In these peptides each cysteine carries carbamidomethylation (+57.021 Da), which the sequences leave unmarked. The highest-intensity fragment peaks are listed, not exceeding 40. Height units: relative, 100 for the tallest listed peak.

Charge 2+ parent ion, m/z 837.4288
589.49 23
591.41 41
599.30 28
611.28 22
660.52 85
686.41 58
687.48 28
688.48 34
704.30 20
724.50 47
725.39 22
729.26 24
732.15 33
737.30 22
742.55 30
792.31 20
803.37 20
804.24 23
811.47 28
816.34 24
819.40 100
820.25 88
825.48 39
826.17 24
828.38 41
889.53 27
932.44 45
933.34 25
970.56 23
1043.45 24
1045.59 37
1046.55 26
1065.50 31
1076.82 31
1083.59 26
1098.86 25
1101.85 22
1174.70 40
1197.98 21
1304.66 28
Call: EQIEEILDLLEDSK
Assignment confidence: 90%
Elemental formula: C72H120N16O29
Explained intensity: 41%
Bonds covered: 6 of 13
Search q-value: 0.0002
Protein: GOLD domain-containing protein (KP509_14G036100, A0A8T2TAZ2)
Species: Ceratopteris richardii
Precursor neutral mass: 1672.843 Da
Peak annotations:
- 591.41: y5
- 704.30: y6
- 819.40: y7
- 932.44: y8
- 1045.59: y9
- 1174.70: y10
- 742.55: b6
- 970.56: b8
- 1083.59: b9
- 611.28: b5-H2O
- 724.50: b6-H2O
- 1065.50: b9-H2O
- 828.38: precursor-H2O^2
- 933.34: y8 isotope
- 1046.55: y9 isotope

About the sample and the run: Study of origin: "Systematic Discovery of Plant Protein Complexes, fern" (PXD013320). Source species: Ceratopteris richardii. Experimental condition: run type: fraction series; material: frond extract; extract: native extract, size exclusion chromatography. For digestion, trypsin was used. The instrument in this experiment was Orbitrap Fusion. Fragments were measured at unit resolution, so match them within 0.5 m/z.